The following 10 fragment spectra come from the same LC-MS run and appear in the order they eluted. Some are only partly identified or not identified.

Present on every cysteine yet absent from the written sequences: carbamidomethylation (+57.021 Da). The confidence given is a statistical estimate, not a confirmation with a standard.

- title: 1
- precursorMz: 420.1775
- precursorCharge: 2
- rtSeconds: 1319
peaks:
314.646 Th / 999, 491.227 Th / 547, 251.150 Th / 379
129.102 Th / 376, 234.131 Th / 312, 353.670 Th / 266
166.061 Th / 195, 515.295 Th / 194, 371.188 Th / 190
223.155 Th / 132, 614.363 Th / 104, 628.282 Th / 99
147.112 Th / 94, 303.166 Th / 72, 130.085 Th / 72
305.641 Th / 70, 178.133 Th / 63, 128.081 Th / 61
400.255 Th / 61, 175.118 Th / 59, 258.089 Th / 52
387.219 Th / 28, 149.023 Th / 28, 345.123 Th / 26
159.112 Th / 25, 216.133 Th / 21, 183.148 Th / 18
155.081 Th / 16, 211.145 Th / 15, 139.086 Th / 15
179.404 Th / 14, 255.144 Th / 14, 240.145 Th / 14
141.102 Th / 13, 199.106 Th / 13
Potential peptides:
* LHGMSS(+79.97)K, probability 0.50
* LHGMS(+79.97)SK, probability 0.45
Taxon: Homo sapiens
Peak annotations (first sequence):
y1-H2O 129.102
y1-NH3 130.085
y1 147.112
y2-H3PO4 216.133
a2 223.155
b2 251.150
y3-H3PO4 303.166
y6-H3PO4^2 314.646
prec-H3PO4^2 371.188
y5-H3PO4 491.227
y6-H3PO4 628.282

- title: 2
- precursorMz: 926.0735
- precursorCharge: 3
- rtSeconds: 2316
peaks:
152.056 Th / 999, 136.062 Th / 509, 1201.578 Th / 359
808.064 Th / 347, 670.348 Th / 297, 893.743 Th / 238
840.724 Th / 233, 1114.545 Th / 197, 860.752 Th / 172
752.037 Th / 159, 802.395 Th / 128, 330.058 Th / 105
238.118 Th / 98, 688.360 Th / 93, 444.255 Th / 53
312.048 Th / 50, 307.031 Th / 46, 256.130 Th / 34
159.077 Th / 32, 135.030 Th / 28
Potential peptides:
* SAPAS(+79.97)PNHAGVLSAHSSGAQTPESLS(+79.97)R, probability 0.15
* SAPAS(+79.97)PNHAGVLSAHSSGAQTPES(+79.97)LSR, probability 0.15
* SAPAS(+79.97)PNHAGVLSAHSSGAQT(+79.97)PESLSR, probability 0.10
Peak annotations (first sequence):
b2 159.077
b3-H2O 238.118
b3 256.130
y4-H3PO4 444.255
y6-H3PO4 670.348
y11-H3PO4 1114.545
y12-H3PO4 1201.578

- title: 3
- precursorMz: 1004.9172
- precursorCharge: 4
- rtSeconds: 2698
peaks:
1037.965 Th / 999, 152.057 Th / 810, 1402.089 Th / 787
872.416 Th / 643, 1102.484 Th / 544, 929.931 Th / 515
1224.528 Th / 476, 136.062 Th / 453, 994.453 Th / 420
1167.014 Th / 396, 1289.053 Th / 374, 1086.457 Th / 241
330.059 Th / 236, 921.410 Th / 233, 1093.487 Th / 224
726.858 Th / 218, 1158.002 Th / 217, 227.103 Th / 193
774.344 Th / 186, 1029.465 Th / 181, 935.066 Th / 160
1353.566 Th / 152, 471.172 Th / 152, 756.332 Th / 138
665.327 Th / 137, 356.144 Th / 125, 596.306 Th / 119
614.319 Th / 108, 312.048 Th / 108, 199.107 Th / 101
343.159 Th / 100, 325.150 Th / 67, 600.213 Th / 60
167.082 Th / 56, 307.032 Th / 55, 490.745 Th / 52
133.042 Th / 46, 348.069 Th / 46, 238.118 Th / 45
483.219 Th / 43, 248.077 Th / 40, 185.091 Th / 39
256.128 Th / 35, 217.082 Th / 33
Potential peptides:
* TGPTSGLCPSASPEEDEESEDYQNSASIHQWRES(+79.97)R, probability 0.55
* TGPTSGLCPSASPEEDEESEDYQNS(+79.97)ASIHQWRESR, probability 0.20
* TGPTSGLCPSASPEEDEESEDYQNSAS(+79.97)IHQWRESR, probability 0.15
Taxon: Homo sapiens
Peak annotations (first sequence):
immonium C(cam) 133.042
int(PS-H2O) 167.082
int(PS) 185.091
int(PT) 199.107
int(ES) 217.082
int(PE) 227.103
b3-H2O 238.118
b3 256.128
int(GPTS) 343.159
int(PEE) 356.144
int(PEED) 471.172
b6-H2O 483.219
y7-H3PO4^2 490.745
b7-H2O 596.306
int(PEEDE) 600.213
b7 614.319
y12-H3PO4^2 726.858
b8-H2O 756.332
b8 774.344
y14-H3PO4^2 872.416
y14^2 921.410
y15-H3PO4^2 929.931
y16-H3PO4^2 994.453
b11 1029.465
y17-H3PO4^2 1037.965
y18-H3PO4^2 1102.484
y19-H3PO4^2 1167.014
y20-H3PO4^2 1224.528
y21-H3PO4^2 1289.053
y22-H3PO4^2 1353.566
y23-H3PO4^2 1402.089

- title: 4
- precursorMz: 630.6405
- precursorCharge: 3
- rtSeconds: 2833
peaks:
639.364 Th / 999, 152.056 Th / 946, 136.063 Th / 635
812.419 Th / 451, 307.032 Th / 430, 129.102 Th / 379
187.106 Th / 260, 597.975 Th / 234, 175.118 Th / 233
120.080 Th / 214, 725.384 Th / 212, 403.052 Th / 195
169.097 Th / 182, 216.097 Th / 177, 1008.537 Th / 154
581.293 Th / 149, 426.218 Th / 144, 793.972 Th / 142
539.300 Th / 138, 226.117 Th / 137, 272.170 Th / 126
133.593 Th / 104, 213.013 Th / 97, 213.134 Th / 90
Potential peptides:
* S(+79.97)VSSGDLRPMGIALGGHR, probability 0.80
Peak annotations:
b2-H3PO4 169.097
y1 175.118
int(VS) 187.106
y4 426.218
y5 539.300
prec-H3PO4^3 597.975
y12^2 639.364
y14^2 725.384
y16^2 812.419
y10 1008.537

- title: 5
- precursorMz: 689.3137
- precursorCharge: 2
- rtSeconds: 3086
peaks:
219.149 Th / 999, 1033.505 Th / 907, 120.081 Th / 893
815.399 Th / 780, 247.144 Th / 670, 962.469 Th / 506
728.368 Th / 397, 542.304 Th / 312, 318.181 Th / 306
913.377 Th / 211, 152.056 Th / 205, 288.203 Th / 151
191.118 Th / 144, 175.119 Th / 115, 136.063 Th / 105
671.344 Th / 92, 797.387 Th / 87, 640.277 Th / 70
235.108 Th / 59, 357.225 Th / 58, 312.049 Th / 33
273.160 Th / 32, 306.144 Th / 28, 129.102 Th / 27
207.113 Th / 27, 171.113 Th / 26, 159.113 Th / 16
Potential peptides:
* FVAFSGEGQS(+79.97)LR, probability 0.99
Backbone bonds with an ion: 6 of 11
Taxon: Homo sapiens
Peak annotations:
immonium F 120.081
int(VA) 171.113
y1 175.119
int(FS-CO) 207.113
a2 219.149
int(FS) 235.108
b2 247.144
y2 288.203
int(AFS) 306.144
b3 318.181
y3-H3PO4 357.225
y5-H3PO4 542.304
y5 640.277
y6-H3PO4 671.344
y7-H3PO4 728.368
y8-H3PO4 815.399
y8 913.377
y9-H3PO4 962.469
y10-H3PO4 1033.505

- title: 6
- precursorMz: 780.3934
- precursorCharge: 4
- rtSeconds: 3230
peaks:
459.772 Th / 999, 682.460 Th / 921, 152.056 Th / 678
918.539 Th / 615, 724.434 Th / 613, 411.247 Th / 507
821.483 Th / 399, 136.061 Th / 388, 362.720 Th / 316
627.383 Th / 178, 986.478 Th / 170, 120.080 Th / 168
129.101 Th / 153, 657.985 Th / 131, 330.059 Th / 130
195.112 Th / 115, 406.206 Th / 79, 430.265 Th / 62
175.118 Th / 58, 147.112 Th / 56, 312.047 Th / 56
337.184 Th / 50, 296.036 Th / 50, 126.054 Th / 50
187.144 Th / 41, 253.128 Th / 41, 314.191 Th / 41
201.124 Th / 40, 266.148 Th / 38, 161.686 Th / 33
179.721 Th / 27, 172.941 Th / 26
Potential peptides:
* NS(+79.97)PGLGSLVSPHGPHM(+15.99)PPAASIPPPPGLGGVK, probability 0.25
* NSPGLGSLVS(+79.97)PHGPHM(+15.99)PPAASIPPPPGLGGVK, probability 0.25
* NSPGLGS(+79.97)LVSPHGPHM(+15.99)PPAASIPPPPGLGGVK, probability 0.05
Peak annotations (first sequence):
y1-H2O 129.101
y1 147.112
int(PP) 195.112
int(SL) 201.124
int(PPA) 266.148
y7^2 314.191
int(PPAA) 337.184
y8^2 362.720
y9^2 411.247
y10^2 459.772
y7 627.383
y8 724.434
y9 821.483
y10 918.539

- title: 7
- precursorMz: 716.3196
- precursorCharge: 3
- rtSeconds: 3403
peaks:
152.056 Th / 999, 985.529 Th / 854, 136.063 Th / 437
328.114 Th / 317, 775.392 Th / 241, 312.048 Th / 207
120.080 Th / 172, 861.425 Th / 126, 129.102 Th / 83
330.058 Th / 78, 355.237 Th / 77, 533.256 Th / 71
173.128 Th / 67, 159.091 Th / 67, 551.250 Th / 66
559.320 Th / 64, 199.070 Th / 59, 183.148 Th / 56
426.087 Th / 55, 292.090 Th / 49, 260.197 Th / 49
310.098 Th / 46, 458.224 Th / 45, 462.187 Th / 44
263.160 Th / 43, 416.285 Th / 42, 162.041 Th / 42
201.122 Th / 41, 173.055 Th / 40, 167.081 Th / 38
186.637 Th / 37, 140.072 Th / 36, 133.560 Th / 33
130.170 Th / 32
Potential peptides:
* S(+79.97)EEWADNHLPLTDAELAR, probability 0.90
Backbone bonds with an ion: 4 of 17
Taxon: Homo sapiens
Peak annotations:
immonium W 159.091
b2-H3PO4 199.070
b3-H3PO4 328.114
b3 426.087
y5 559.320
y7 775.392
y15^2 861.425
y9 985.529

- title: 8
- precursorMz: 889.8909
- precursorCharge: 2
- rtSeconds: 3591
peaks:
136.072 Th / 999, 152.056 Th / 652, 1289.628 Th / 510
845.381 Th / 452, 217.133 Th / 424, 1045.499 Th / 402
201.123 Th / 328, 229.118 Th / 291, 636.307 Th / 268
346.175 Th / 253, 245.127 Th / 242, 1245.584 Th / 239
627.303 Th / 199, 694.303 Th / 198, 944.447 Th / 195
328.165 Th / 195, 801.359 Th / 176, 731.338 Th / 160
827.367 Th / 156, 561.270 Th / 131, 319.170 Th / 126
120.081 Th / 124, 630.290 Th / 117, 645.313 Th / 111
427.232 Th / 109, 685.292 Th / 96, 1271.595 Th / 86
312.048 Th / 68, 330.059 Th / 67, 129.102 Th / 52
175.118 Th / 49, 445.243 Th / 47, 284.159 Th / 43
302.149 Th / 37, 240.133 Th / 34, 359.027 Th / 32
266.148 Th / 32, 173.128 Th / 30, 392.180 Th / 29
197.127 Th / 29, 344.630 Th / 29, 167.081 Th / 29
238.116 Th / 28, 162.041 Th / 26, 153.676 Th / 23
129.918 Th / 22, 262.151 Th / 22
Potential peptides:
* DLYPFTVNTS(+79.97)NQGSR, probability 0.95
Backbone bonds with an ion: 7 of 14
Taxon: Homo sapiens
Peak annotations:
immonium F 120.081
y1 175.118
a2 201.123
b2 229.118
y2-NH3 245.127
y2 262.151
y3-NH3 302.149
y3 319.170
int(PFT-H2O) 328.165
int(PFT) 346.175
b3 392.180
int(PFTV) 445.243
y5 561.270
y6-H3PO4 630.290
b5 636.307
y12-H3PO4^2 645.313
y12-H2O^2 685.292
y12^2 694.303
y7-H3PO4 731.338
y8-H3PO4 845.381
y9-H3PO4 944.447
y10-H3PO4 1045.499
y12-H3PO4 1289.628

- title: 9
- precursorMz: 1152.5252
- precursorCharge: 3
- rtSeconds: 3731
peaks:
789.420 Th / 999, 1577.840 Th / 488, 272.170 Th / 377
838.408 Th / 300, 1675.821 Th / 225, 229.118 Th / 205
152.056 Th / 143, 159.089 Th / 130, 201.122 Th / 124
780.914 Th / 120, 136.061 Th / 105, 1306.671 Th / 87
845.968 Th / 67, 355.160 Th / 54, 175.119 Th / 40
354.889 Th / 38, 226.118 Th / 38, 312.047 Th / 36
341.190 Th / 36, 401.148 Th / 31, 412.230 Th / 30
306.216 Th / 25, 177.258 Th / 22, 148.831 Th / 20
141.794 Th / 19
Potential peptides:
* VEMGTSSQNDVDMSWIPQETLNQINKAS(+79.97)PR, probability 0.60
Peak annotations:
immonium W 159.089
y1 175.119
a2 201.122
int(PQ) 226.118
b2 229.118
y2 272.170
y3-H3PO4 341.190
int(PQE) 355.160
y4-H3PO4 412.230
y14-H3PO4^2 789.420
y14^2 838.408
y15-H3PO4^2 845.968
y14-H3PO4 1577.840
y14 1675.821

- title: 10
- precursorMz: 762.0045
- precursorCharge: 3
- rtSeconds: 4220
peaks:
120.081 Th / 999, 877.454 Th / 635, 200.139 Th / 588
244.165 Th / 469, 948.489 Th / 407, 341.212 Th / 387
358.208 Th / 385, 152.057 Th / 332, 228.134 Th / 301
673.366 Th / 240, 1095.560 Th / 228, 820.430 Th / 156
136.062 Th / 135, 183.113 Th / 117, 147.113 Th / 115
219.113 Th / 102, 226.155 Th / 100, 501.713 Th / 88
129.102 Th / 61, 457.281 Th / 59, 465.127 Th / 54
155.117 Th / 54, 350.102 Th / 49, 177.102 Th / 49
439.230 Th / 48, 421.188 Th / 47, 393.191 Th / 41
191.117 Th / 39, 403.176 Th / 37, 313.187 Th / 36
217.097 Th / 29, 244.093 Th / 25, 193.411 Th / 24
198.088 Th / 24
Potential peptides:
* NLIDSM(+15.99)DQSAFAGFS(+79.97)FVNPK, probability 0.99
Backbone bonds with an ion: 5 of 19
Taxon: Homo sapiens
Peak annotations:
immonium F 120.081
y1-H2O 129.102
y1 147.113
int(AF-CO) 191.117
a2 200.139
int(AF) 219.113
y2-H2O 226.155
b2 228.134
int(DQ) 244.093
y2 244.165
int(DSM(+15.99)) 350.102
y3 358.208
y8-H3PO4^2 439.230
y4 457.281
int(DSM(+15.99)D) 465.127
y6-H3PO4 673.366
y7-H3PO4 820.430
y8-H3PO4 877.454
y9-H3PO4 948.489
y10-H3PO4 1095.560

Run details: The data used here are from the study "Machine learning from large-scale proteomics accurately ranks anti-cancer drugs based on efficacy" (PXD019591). Origin (species): Homo sapiens. Conditions of this sample: material: cancer cell line. Digestion: trypsin. Analysis was carried out on Q Exactive Plus.